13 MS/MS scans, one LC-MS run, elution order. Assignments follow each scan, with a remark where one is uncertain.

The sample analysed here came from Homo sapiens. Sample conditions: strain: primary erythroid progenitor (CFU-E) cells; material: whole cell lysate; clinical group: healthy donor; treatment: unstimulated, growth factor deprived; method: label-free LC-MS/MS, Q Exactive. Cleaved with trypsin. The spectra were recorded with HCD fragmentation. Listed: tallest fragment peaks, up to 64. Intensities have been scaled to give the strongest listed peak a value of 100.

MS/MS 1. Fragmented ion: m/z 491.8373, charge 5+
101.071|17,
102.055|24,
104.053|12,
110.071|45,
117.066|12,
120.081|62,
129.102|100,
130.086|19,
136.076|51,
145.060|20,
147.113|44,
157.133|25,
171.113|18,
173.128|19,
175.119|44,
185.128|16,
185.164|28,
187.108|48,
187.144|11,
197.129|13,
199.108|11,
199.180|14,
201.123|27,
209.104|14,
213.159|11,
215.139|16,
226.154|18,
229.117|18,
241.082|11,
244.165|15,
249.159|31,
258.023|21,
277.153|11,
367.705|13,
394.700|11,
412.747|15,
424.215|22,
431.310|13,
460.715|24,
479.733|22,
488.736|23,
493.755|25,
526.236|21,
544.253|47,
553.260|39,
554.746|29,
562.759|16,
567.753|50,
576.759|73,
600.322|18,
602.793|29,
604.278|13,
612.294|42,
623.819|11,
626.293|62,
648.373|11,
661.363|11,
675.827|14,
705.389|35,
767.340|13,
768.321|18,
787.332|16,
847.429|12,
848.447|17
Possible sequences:
- GRYREEEMTVVEEADDDKKR	confident
Error: +2.3 ppm; Backbone bonds with an ion: 10 of 19; Taxon: Homo sapiens; Stretches of unproven order: G1-E7, A14-D15
Peaks accounted for: 576.76 b9 2+, 626.29 b10 2+, 136.08 Y immonium, 567.75 b9-H2O 2+, 544.25 y9-H2O 2+, 175.12 y1, 553.26 y9 2+, 602.79 y10 2+, 460.72 b7 2+, 102.06 E immonium, 488.74 y8 2+, 479.73 y8-H2O 2+, 424.22 y7 2+, 526.24 b8 2+, 675.83 b11 2+, 431.31 y3, 847.43 y7, 104.05 M immonium, 661.36 y5

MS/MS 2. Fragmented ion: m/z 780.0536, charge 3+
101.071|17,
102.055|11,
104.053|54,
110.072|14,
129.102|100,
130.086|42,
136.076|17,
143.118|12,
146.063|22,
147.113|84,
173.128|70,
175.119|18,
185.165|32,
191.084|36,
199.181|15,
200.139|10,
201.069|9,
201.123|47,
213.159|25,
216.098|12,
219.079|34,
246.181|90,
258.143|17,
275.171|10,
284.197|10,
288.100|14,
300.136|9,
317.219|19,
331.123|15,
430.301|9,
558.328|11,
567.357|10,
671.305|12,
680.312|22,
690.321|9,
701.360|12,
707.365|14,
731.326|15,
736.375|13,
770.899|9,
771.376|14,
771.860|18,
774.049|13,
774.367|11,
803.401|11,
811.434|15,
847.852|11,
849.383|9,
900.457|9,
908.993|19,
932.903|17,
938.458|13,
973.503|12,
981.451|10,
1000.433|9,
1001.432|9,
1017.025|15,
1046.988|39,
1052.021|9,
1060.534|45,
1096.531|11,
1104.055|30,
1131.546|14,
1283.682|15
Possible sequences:
- MSSSEEESKIDLLDRKEDVK	probable
Error: +0.9 ppm; Backbone bonds with an ion: 8 of 19; Taxon: Homo sapiens; Stretches of unproven order: E6-D11, L12-D18
Peaks accounted for: 129.10 y1-H2O, 246.18 y2, 147.11 y1, 104.05 M immonium, 1060.53 y18 2+, 130.09 y1-NH3, 1046.99 b18 2+, 191.08 a2, 219.08 b2, 1104.06 y19 2+, 908.99 y15 2+, 258.14 int KE, 1017.03 y17 2+, 288.10 b3-H2O, 707.37 y18 3+, 736.38 y19 3+, 774.05 p-H2O 3+, 973.50 y16 2+, 1096.53 b19 2+, 774.37 p-NH3 3+, 558.33 y9 2+, 102.06 E immonium, 900.46 y15-NH3 2+, 1052.02 y18-NH3 2+, 201.07 b2-H2O

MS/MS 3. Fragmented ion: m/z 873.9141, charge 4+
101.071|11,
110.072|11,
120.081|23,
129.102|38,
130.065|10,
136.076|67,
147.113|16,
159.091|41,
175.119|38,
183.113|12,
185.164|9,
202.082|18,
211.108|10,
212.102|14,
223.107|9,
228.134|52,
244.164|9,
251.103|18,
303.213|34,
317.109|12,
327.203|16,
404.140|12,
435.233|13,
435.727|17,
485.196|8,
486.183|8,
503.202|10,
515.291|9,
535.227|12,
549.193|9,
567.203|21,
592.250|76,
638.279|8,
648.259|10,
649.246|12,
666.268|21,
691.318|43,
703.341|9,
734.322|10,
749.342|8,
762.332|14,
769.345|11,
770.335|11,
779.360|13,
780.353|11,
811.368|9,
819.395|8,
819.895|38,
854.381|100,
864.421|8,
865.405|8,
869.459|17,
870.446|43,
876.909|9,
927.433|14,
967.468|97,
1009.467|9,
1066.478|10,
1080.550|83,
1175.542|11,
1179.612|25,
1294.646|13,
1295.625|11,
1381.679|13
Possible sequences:
- LNVFKNDQDTWDYTNPNLSGQGDPGSNPN[Deamidated]KR	likely
Peaks accounted for: 967.47 y9-H2O, 136.08 Y immonium, 228.13 b2, 870.45 y8, 159.09 W immonium, 819.90 y16 2+, 175.12 y1, 303.21 y2, 120.08 F immonium, 435.73 y8 2+, 327.20 b3, 927.43 y18 2+, 101.07 Q immonium, 1066.48 y20 2+, 211.11 b2-NH3, 515.29 y4, 876.91 y17 2+, 811.37 b13-H2O 2+

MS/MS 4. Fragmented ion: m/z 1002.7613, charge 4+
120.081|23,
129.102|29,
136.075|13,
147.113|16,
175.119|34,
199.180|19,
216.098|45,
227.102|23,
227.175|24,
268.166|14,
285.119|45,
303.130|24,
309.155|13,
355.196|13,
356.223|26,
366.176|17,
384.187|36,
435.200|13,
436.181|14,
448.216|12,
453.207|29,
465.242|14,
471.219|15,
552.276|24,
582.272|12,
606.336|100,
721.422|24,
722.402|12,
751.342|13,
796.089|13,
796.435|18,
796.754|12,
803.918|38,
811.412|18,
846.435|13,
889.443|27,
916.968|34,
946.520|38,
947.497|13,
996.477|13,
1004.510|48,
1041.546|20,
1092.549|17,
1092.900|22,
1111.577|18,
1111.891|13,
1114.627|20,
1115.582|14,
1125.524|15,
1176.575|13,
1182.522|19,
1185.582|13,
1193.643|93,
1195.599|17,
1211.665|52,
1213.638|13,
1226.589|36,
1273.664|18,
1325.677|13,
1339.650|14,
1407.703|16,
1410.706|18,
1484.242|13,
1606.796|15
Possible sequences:
- SQSVSVSGPGPGPGPGLC[Carbamidomethyl]PGPNVLLNQQNPPAPQPQHLAR via the M+1 peak	likely
Peaks accounted for: 606.34 y11 2+, 1193.64 y22 2+, 1211.67 y11, 216.10 b2, 285.12 b3-H2O, 946.52 y8, 384.19 b4-H2O, 175.12 y1, 227.18 int LL, 303.13 b3, 199.18 int LL-CO, 1111.58 y33 3+, 1273.66 y23 2+, 366.18 int PGPN, 471.22 b5-H2O, 268.17 int PGL, 309.16 int NPP, 1176.58 b14-H2O, 796.09 y22 3+, 582.27 int PGPGLC[Carbamidomethyl]

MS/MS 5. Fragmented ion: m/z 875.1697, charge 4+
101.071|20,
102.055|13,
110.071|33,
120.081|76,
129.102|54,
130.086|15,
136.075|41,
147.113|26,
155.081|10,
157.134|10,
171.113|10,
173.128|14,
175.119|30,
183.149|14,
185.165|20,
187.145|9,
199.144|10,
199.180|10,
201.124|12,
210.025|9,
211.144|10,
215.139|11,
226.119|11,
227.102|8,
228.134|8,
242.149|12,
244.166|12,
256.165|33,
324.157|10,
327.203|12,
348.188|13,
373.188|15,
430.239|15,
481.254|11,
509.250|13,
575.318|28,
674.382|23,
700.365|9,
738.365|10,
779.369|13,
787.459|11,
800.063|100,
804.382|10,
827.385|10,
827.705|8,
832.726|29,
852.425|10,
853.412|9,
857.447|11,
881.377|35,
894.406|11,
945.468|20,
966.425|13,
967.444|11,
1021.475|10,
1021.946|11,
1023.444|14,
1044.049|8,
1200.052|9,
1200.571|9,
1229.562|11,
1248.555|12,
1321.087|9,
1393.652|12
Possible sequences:
- AAIAPFQSAGSPPELQGLPELHEEC[Carbamidomethyl]EGNHPSAR via the M+1 peak	probable
Backbone bonds with an ion: 10 of 32; Taxon: Homo sapiens; Stretches of unproven order: A1-I3, P5-A9, G10-S11, P13-Q16, G17-L18, P19-E26, G27-H29, P30-A32
Peaks accounted for: 120.08 F immonium, 881.38 y15 2+, 110.07 H immonium, 256.17 b3, 175.12 y1, 832.73 y22 3+, 101.07 Q immonium, 430.24 y4, 373.19 int PFQ, 102.06 E immonium, 966.43 y17 2+, 327.20 b4, 857.45 b9, 1021.95 y18-NH3 2+, 324.16 int PPE, 738.37 y7, 1021.48 y18-H2O 2+, 1200.05 y21 2+

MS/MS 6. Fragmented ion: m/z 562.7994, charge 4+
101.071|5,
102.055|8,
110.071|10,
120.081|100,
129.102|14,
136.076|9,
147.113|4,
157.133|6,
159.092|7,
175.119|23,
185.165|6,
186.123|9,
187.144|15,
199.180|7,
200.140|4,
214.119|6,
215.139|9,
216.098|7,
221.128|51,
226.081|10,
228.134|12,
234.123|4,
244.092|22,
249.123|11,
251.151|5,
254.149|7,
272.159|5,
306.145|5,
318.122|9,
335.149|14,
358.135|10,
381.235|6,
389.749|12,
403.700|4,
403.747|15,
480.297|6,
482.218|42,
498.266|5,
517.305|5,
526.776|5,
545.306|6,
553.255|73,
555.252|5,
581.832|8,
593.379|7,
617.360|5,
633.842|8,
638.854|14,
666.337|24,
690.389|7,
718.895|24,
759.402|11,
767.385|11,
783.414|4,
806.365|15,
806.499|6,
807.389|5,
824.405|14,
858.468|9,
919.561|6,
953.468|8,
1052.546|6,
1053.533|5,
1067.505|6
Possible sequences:
- TKHLLNVINENFGTLAFC[Carbamidomethyl]R via the M+1 peak	probable
Backbone bonds with an ion: 13 of 18; Taxon: Homo sapiens; Stretches of unproven order: T1-L4, N6-V7, I8-N9
Peaks accounted for: 120.08 F immonium, 553.26 y4, 482.22 y3, 666.34 y5, 175.12 y1, 244.09 int NE, 187.14 int TL-CO, 403.75 b7 2+, 335.15 y2, 824.41 y7, 638.85 b11 2+, 228.13 int LN, 767.39 y6, 110.07 H immonium, 358.14 int NEN, 226.08 int NE-H2O, 318.12 y2-NH3, 215.14 int TL, 186.12 int NV-CO, 581.83 b10 2+, 953.47 y8-H2O, 102.06 E immonium, 593.38 b5, 254.15 int GTL-H2O, 690.39 b6-NH3, 216.10 int NE-CO, 480.30 b4, 1067.51 y9-H2O, 214.12 int NV, 251.15 int HL, 807.39 y7-NH3, 272.16 int GTL, 517.31 b9 2+, 306.15 int FGT, 200.14 int LN-CO, 403.70 y7-H2O 2+

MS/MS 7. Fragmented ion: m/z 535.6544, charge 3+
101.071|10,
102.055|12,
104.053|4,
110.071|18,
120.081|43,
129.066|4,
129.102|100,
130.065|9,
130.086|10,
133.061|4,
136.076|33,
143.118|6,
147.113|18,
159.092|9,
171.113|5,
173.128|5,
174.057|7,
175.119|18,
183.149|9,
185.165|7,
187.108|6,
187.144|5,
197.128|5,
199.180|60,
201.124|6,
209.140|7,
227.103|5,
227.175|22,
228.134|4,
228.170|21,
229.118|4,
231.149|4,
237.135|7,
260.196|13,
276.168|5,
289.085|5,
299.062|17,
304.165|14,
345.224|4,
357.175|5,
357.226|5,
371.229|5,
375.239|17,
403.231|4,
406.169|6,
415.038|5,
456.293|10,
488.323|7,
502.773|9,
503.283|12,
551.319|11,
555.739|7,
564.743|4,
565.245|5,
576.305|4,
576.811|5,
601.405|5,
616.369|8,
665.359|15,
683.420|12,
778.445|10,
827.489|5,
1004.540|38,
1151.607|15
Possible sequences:
- LLVKFPELNYQLK	confident
Error: +4.7 ppm; Backbone bonds with an ion: 8 of 12; Taxon: Homo sapiens; Stretches of unproven order: V3-K4, P6-E7, Y10-Q11
Peaks accounted for: 129.10 y1-H2O, 199.18 a2, 120.08 F immonium, 1004.54 y8, 136.08 Y immonium, 227.18 b2, 228.17 int VK, 147.11 y1, 375.24 int VKF, 1151.61 y9, 665.36 y5, 260.20 y2, 102.06 E immonium, 551.32 y4, 130.09 y1-NH3, 101.07 Q immonium, 778.45 y6, 502.77 y8 2+, 488.32 int LVKF, 406.17 int NYQ, 276.17 int KF, 576.81 y9 2+ M+1, 227.10 int PE, 371.23 y3-NH3, 601.41 b5, 357.18 int ELN, 228.13 int LN, 576.31 y9 2+

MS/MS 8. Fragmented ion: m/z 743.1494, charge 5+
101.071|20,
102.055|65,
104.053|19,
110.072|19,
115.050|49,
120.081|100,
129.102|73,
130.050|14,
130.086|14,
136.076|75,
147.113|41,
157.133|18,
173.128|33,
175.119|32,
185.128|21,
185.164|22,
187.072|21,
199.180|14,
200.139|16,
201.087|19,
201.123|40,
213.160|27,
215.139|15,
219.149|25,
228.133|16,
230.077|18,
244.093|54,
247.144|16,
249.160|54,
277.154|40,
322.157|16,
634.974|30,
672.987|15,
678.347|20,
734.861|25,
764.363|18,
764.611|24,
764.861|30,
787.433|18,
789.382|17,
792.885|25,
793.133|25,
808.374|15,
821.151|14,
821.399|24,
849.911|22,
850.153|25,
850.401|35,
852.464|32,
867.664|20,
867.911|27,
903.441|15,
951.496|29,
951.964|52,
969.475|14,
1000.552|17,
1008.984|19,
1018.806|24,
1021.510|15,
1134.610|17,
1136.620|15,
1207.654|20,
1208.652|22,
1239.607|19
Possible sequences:
- GGEADNLDEFLKEFENPEVPREDQQQQHQQR via the M+1 peak	probable
Backbone bonds with an ion: 8 of 30; Taxon: Homo sapiens; Stretches of unproven order: A4-L7, D8-E15, E18-V19, P20-Q30
Peaks accounted for: 120.08 F immonium, 102.06 E immonium, 244.09 b3, 951.96 y15 2+, 115.05 b2, 175.12 y1, 634.97 y15 3+, 1018.81 y24 3+, 101.07 Q immonium, 1008.98 y16 2+, 110.07 H immonium, 789.38 y12 2+, 672.99 y16 3+, 903.44 y14 2+

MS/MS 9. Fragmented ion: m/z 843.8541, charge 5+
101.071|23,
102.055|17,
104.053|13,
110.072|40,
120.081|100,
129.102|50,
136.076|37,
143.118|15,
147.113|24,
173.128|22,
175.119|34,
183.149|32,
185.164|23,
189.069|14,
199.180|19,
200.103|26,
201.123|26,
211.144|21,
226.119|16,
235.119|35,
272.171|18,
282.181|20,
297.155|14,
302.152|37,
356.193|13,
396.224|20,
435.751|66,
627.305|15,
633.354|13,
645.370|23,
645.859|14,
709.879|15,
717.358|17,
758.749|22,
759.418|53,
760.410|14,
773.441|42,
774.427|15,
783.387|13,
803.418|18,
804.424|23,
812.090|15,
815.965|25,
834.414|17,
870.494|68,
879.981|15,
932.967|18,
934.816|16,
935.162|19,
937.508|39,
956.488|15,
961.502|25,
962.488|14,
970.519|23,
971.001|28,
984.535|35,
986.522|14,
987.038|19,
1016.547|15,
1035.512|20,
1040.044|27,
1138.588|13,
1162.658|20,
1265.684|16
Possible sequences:
- HPISEELETPIKDSHLIPTPQAPSIAFPLANPPVAPHPR via the M+1 peak	probable
- HPISEELETPIKDSHLIPTPQ[Deamidated]APSIAFPLANPPVAPHPR	unlikely
Backbone bonds with an ion: 8 of 38; Taxon: Homo sapiens; Stretches of unproven order: H1-P2, I3-A22, P23-F27, P28-A30, P33-H37
Peaks accounted for (first sequence): 120.08 F immonium, 870.49 y8, 435.75 y8 2+, 773.44 y7, 110.07 H immonium, 984.54 y9, 235.12 b2, 175.12 y1, 961.50 b17-H2O 2+, 101.07 Q immonium, 396.22 int PLAN, 282.18 int PLA, 272.17 y2, 102.06 E immonium, 812.09 b22 3+, 297.16 int PQA, 633.35 y12 2+

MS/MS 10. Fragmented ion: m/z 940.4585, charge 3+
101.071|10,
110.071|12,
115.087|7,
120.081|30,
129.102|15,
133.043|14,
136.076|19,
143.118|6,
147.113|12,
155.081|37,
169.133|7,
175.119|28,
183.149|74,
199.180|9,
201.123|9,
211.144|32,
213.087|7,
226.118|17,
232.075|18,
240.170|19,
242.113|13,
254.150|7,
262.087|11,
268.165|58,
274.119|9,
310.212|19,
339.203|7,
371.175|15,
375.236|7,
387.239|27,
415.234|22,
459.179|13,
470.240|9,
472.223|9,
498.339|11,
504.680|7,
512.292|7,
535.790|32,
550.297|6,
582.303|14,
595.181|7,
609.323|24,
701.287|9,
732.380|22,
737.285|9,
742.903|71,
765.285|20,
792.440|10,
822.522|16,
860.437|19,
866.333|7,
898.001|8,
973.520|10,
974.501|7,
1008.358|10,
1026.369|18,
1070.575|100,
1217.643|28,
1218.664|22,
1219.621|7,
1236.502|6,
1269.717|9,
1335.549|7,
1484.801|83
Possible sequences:
- AC[Carbamidomethyl]TDM[Oxidation]GITC[Carbamidomethyl]PIVPGIFPIQGYHSLR	confident
Error: -2.4 ppm; Backbone bonds with an ion: 15 of 24; Taxon: Homo sapiens; Stretches of unproven order: A1-C2, T3-M5, G6-I7, P10-I11, P13-I15, G20-Y21, S23-L24
Peaks accounted for: 1070.58 y9, 1484.80 y13, 183.15 int PI-CO, 742.90 y13 2+, 268.17 int PGI, 155.08 int PG, 211.14 int PI, 535.79 y9 2+, 120.08 F immonium, 175.12 y1, 1217.64 y10, 609.32 y10 2+, 415.23 int PGIF, 732.38 y6, 765.29 b7, 136.08 Y immonium, 860.44 y7, 310.21 int PIV, 1026.37 b9, 232.08 b2, 371.18 int C[Carbamidomethyl]PI, 133.04 C(cam) immonium, 110.07 H immonium, 262.09 int C[Carbamidomethyl]T, 973.52 y8, 101.07 Q immonium, 792.44 y14 2+, 1008.36 b9-H2O, 472.22 int ITC[Carbamidomethyl]P, 470.24 int C[Carbamidomethyl]PIV, 701.29 b7-CH4SO, 201.12 int SL, 595.18 b5, 512.29 y4, 254.15 int VPG, 866.33 b8, 375.24 y3, 339.20 int PIQ, 1236.50 b11

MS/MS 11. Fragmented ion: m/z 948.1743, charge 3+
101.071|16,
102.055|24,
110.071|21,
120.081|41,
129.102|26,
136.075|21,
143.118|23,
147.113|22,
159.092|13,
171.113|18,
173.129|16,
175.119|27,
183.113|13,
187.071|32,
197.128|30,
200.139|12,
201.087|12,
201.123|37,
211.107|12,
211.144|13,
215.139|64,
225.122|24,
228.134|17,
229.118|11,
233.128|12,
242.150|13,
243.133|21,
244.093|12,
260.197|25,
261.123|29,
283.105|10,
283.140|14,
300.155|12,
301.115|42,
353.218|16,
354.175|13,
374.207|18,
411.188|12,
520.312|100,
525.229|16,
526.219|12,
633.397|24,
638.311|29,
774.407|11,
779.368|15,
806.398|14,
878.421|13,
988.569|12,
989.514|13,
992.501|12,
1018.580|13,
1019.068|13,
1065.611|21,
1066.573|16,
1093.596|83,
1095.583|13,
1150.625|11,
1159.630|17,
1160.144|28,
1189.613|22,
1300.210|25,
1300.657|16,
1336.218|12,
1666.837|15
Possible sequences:
- ELGENLPIEDRETIIMNQILPYIK via the M+1 peak	probable
Backbone bonds with an ion: 7 of 23; Taxon: Homo sapiens; Stretches of unproven order: E1-L2, E4-L6, P7-I19, P21-Y22
Peaks accounted for: 520.31 y4, 1093.60 y18 2+, 215.14 a2, 301.12 int GEN, 638.31 b6-H2O, 129.10 y1-H2O, 260.20 y2, 102.06 a1, 633.40 y5, 225.12 b2-H2O, 147.11 y1, 136.08 Y immonium, 243.13 b2, 374.21 int LPY, 101.07 Q immonium, 525.23 b5-H2O, 300.16 b3, 526.22 b5-NH3, 411.19 b4-H2O, 283.11 int GEN-H2O

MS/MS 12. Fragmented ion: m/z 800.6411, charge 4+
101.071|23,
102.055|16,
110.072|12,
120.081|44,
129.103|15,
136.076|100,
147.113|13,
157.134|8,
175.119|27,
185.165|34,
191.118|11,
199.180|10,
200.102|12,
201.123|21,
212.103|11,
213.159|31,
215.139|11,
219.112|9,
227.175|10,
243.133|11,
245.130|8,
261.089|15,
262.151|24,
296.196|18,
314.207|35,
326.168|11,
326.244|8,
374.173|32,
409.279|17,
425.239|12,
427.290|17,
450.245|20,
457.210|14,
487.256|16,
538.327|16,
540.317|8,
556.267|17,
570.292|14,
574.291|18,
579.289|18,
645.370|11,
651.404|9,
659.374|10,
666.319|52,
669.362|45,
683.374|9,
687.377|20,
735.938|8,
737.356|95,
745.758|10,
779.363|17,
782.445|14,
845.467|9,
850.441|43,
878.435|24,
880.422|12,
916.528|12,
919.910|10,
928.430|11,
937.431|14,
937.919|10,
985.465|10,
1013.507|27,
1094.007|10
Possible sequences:
- VLSTNTDDNIGGAHFTETLAQYLASEFQR via the M+1 peak	probable
Backbone bonds with an ion: 9 of 28; Taxon: Homo sapiens; Stretches of unproven order: V1-L2, S3-T18, L19-Q21, F27-Q28
Peaks accounted for: 136.08 Y immonium, 737.36 y6, 666.32 y5, 120.08 F immonium, 850.44 y7, 185.17 a2, 213.16 b2, 1013.51 y8, 175.12 y1, 101.07 Q immonium, 201.12 int LS, 450.25 y3, 579.29 y4, 102.06 E immonium, 937.43 b18 2+, 200.10 int AQ, 110.07 H immonium, 215.14 int TL, 928.43 b18-H2O 2+, 985.47 b19-NH3 2+

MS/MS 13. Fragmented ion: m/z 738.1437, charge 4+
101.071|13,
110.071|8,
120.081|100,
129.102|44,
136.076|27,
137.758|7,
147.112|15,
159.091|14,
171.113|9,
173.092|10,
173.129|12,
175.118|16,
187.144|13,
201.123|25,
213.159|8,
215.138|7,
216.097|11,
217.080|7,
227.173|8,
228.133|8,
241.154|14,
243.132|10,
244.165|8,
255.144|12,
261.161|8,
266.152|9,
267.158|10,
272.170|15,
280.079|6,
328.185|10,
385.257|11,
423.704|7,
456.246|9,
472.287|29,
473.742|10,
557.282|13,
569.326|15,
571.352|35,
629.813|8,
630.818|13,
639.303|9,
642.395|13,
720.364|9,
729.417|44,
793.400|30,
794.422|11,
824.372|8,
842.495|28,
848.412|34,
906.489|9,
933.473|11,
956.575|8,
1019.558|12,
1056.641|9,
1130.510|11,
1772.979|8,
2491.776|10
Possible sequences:
- VTGQHPEVPPAFWNNAFTLLSAVSLPR via the M+1 peak	probable
Backbone bonds with an ion: 13 of 26; Taxon: Homo sapiens; Stretches of unproven order: V1-T2, G3-V8, P9-A11, W13-F17, T18-L19
Peaks accounted for: 120.08 F immonium, 729.42 y7, 571.35 y5, 848.41 b8, 472.29 y4, 842.50 y8, 201.12 b2, 175.12 y1, 272.17 y2, 159.09 W immonium, 630.82 b12 2+, 187.14 int TL-CO, 642.40 y6, 101.07 Q immonium, 557.28 b11 2+, 173.13 a2, 255.14 y2-NH3, 385.26 y3, 1056.64 y10, 171.11 int AV, 228.13 y4-NH3 2+, 227.17 int LL, 110.07 H immonium, 215.14 int TL